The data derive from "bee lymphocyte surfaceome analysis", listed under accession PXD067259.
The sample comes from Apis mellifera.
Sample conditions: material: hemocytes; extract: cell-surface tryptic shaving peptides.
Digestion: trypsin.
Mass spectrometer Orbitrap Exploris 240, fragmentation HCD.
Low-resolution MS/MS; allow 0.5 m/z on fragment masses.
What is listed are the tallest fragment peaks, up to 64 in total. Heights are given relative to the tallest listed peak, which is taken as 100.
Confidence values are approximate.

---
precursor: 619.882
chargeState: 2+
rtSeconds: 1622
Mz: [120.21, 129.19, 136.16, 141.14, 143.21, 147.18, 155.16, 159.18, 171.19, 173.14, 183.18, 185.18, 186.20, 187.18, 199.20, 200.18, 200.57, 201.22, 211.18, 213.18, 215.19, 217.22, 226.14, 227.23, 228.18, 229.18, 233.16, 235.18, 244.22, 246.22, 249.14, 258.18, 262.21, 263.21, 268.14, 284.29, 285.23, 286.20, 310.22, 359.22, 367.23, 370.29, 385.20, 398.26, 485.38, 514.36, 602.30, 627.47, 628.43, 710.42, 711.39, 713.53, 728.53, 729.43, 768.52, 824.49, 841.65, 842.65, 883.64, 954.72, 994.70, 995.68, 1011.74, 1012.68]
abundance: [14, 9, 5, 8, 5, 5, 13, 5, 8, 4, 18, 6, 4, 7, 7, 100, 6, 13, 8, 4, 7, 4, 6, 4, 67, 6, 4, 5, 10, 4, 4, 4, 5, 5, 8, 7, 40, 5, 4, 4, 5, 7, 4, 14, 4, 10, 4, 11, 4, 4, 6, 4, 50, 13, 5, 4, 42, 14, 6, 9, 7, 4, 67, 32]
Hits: {"NIGLITLNRPK": "99%"}
Modified residues: none
Elemental formula: C55H99N17O15
Source protein: Probable enoyl-CoA hydratase, mitochondrial (409150, A0A7M7G0I9)
Position in protein: 52-62
Protein's organism: Apis mellifera
Measured neutral mass: 1237.749 Da
Residues the ladder does not order: N1-I2, N8-R9
Labelled peaks:
129.19	y1-H2O
147.18	y1
200.18	a2
211.18	b2-NH3
226.14	y2-H2O
228.18	b2
244.22	y2
268.14	b3-NH3
285.23	b3
370.29	a4
398.26	b4
514.36	y4
627.47	y5
628.43	y5 isotope
710.42	y6-H2O
711.39	y6-NH3
728.53	y6
729.43	y6 isotope
824.49	y7-NH3
841.65	y7
842.65	y7 isotope
954.72	y8
994.70	y9-NH3
995.68	b9
1011.74	y9
1012.68	y9 isotope